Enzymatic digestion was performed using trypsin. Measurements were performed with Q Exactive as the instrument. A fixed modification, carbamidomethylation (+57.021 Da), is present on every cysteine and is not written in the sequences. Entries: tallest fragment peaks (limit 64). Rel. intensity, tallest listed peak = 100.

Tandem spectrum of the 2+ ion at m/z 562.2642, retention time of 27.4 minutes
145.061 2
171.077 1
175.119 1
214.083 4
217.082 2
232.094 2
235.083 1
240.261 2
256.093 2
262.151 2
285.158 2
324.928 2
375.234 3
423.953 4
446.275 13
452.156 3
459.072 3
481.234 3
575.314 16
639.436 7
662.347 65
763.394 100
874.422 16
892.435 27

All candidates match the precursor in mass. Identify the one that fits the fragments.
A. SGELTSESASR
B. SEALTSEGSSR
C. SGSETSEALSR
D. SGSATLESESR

C. b and y ion matches: 3 for A, 3 for B, 10 for C and 5 for D.

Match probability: 0.99
Labelled peaks:
145.061  b2
175.119  y1
214.083  b3-H2O
217.082  int. SE
232.094  b3
262.151  y2
375.234  y3
446.275  y4
481.234  y9-H2O++
575.314  y5
662.347  y6
763.394  y7
874.422  y8-H2O
892.435  y8